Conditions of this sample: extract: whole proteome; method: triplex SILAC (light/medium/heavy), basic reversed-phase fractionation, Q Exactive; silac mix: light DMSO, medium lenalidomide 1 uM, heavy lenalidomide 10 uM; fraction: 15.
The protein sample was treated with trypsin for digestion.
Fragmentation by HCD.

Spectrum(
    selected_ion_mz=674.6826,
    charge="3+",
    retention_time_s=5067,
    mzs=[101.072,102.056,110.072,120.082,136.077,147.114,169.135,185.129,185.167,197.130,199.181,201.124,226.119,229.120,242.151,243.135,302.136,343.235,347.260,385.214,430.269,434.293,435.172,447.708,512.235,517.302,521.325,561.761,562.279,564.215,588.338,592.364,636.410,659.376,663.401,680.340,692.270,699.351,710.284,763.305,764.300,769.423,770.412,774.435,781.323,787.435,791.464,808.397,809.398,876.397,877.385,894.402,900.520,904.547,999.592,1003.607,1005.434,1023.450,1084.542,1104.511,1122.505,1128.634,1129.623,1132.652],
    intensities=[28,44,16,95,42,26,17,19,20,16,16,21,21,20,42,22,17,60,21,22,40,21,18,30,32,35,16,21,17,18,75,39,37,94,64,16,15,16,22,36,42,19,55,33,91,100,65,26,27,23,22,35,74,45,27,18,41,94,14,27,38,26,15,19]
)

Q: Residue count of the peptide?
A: 19 residues.

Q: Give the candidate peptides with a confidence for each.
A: QMGYTEAIEVIQAASSPVK
Confidence in the match: 0.99

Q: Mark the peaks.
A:
- y1+, 147.114
- y3+, 343.235
- y4+, 430.269
- y5+, 517.302
- y6+, 588.338
- y7+, 659.376
- y8+, 787.435
- y9+, 900.520
- y10+, 999.592
- y11+, 1128.634
- b6+, 710.284
- b7+, 781.323
- b8+, 894.402
- b9+, 1023.450
- y8-H2O+, 769.423
- y8-NH3+, 770.412
- y8-H2O++, 385.214
- b5-NH3+, 564.215
- b6-H2O+, 692.270
- b7-H2O+, 763.305
- b7-NH3+, 764.300
- b8-H2O+, 876.397
- b8-NH3+, 877.385
- b9-H2O+, 1005.434
- b10-H2O+, 1104.511
- a1+, 101.072
- int(PV-CO), 169.135
- int(AI), 185.129
- int(PV), 197.130
- int(EV-CO), 201.124
- int(EV), 229.120
- int(IQ), 242.151
- int(IE), 243.135
- int(TEA), 302.136
- immonium E, 102.056
- immonium Y, 136.077

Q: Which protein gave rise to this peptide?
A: Nuclear factor NF-kappa-B p105 subunit (NFKB1, P19838), residues 878 to 896.

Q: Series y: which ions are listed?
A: y1, y3, y4, y5, y6, y7, y8, y9, y10 and y11.